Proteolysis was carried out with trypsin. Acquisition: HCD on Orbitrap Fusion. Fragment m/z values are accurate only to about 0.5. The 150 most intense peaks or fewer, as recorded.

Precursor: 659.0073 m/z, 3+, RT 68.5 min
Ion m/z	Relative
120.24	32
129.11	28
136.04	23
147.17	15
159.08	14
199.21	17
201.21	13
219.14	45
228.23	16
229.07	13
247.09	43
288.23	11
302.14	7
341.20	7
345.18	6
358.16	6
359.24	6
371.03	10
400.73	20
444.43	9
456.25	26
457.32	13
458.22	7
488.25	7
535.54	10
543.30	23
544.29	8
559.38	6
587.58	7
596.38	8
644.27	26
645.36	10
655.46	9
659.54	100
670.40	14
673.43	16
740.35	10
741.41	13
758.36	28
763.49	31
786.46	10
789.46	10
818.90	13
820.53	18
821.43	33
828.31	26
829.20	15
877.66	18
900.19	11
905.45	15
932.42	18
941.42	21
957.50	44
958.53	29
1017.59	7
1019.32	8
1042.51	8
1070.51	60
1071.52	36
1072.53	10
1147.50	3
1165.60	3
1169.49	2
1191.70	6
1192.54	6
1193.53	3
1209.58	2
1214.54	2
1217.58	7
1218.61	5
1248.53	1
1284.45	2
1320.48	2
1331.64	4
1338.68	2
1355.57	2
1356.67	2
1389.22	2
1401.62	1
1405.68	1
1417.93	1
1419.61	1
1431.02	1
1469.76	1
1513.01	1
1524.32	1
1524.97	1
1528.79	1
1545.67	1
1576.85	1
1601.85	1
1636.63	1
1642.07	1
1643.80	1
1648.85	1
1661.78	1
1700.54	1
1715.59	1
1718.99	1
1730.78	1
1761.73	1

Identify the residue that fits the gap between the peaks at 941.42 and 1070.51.
The gap equals 129.09 and corresponds to glutamate (E), which has a residue mass of 129.04.

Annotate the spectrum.
- 288.23: y2
- 359.24: y3
- 456.25: y4
- 543.30: y5
- 644.27: y6
- 758.36: y7
- 905.45: y8
- 1147.50: y10
- 247.09: b2
- 828.31: b6
- 941.42: b7
- 1070.51: b8
- 535.54: b8(2+)
- 1217.58: b9
- 1331.64: b10
- 341.20: y3-H2O
- 740.35: y7-H2O
- 741.41: y7-NH3
- 444.43: y8-H2O(2+)
- 219.14: a2
- 136.04: Y immonium
- 544.29: y5 isotope
- 645.36: y6 isotope
- 829.20: b6 isotope
- 1071.52: b8 isotope
- 1218.61: b9 isotope

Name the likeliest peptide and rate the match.
FVRDFYLEFNTSPAIR, very strong, 99%

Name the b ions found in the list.
b2, b6, b7, b8, b9 and b10.